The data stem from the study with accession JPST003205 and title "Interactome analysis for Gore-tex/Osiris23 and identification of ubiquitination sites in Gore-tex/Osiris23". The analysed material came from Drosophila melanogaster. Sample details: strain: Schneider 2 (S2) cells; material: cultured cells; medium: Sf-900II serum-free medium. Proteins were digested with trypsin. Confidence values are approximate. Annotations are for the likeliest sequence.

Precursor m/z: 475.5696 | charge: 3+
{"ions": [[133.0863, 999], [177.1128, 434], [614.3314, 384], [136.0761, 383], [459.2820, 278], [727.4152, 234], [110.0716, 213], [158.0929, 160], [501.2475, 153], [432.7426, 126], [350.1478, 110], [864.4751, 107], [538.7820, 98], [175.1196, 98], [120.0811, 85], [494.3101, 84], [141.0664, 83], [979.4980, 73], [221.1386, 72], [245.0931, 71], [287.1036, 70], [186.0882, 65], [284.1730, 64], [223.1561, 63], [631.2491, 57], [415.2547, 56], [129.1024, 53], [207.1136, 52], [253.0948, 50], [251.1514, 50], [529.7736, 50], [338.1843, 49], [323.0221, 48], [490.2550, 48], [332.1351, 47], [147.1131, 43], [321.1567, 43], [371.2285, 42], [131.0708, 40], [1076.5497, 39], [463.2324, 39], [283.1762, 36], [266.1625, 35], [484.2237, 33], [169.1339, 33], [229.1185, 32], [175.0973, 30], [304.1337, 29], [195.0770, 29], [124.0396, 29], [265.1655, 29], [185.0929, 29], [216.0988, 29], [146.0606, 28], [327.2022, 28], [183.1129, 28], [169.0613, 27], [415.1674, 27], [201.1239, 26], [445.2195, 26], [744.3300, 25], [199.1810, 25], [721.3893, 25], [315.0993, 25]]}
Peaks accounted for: 175.12 y1 +R; 338.18 y2 +Y; 501.25 y3 +Y; 614.33 y4 +I; 727.42 y5 +I; 864.48 y6 +H; 432.74 y6^2+; 979.50 y7 +D; 490.26 y7^2+; 1076.55 y8 +P; 538.78 y8^2+; 186.09 b2 +NA; 484.22 y3-17; 529.77 y8-18^2+; 169.06 b2-17; 158.09 a2; 321.16 a3; 350.15 internal-PDH; 463.23 internal-PDHI; 110.07 Imm-H; 136.08 Imm-Y
Suggested sequence: NAYPDHIIYYR - 99%
Formula: C67H93N17O18
Calculated mass: 1423.6884 Da
Precursor mass error: -1.0 ppm
Share of listed intensity explained: 42%
Cleavages seen: 9 of 10
Neutral mass: 1423.687 Da
Residues the ladder does not order: N1-A2